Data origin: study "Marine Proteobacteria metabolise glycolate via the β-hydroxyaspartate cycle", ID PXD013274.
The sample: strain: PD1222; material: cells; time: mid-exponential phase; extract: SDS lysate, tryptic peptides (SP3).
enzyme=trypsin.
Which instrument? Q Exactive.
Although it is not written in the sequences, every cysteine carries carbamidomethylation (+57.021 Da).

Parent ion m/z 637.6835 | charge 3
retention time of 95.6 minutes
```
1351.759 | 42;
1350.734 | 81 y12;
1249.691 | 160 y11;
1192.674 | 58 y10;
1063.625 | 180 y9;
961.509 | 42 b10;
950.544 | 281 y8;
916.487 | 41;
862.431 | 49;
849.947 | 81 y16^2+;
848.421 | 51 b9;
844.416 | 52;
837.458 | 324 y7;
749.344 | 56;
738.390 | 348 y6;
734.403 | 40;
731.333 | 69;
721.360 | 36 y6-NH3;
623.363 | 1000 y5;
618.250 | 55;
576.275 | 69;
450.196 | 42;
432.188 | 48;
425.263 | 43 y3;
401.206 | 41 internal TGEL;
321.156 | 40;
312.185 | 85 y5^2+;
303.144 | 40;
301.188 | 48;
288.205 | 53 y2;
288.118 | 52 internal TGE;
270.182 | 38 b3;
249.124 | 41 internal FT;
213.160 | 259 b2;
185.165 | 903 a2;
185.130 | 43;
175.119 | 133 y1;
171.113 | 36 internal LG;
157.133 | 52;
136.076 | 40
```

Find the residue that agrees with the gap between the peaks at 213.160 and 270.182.
Between the peaks lies a gap of 57.022, matching glycine (G), for which the residue mass is 57.021.

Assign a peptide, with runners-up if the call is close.
- VLGGSFTGELLVDPTHLR - secure

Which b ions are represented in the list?
b2, b3, b9 and b10.